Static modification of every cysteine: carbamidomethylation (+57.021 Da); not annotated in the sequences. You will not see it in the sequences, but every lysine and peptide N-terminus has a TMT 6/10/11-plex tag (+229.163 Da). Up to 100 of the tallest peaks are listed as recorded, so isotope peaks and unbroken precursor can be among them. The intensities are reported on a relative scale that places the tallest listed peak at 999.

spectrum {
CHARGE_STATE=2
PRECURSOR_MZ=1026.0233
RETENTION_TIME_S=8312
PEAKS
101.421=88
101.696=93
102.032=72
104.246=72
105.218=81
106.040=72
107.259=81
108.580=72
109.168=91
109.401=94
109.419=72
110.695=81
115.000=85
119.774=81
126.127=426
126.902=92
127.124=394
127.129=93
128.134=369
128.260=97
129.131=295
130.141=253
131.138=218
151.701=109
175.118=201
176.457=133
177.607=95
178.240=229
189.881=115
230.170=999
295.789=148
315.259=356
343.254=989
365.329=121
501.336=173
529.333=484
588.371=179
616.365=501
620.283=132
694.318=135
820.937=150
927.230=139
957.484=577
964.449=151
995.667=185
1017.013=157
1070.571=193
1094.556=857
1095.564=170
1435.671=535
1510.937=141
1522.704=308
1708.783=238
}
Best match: LWSPEDITSVGNAYNR - high, 90%
Theoretical neutral mass: 2050.0323 Da
Precursor mass error: -0.1 ppm
Matched intensity: 76%
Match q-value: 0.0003
Source protein: Beta-hexosaminidase subunit beta (HEXB, P49614)
Position in protein: 487-502
Neutral mass: 2050.032 Da
What each peak is: 230.170: cleaved tag, 343.254: b1, 1094.556: y10, 957.484: b6, 1435.671: y13, 616.365: b3, 529.333: b2, 126.127: reporter ion, 127.124: reporter ion, 128.134: reporter ion, 315.259: a1, 1522.704: y14, 129.131: reporter ion, 130.141: reporter ion, 1708.783: y15, 131.138: reporter ion, 175.118: y1, 1070.571: b7, 588.371: a3, 501.336: a2, 1095.564: y10 iso1, 1017.013: parent-H2O²⁺, 964.449: y9-NH3, 694.318: y6, 620.283: y5-NH3, 127.129: reporter ion

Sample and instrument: The biological material was derived from Felis catus. Recorded for this sample: material: kidney cortex. Cleavage enzyme: trypsin. Instrument = Orbitrap Fusion Lumos.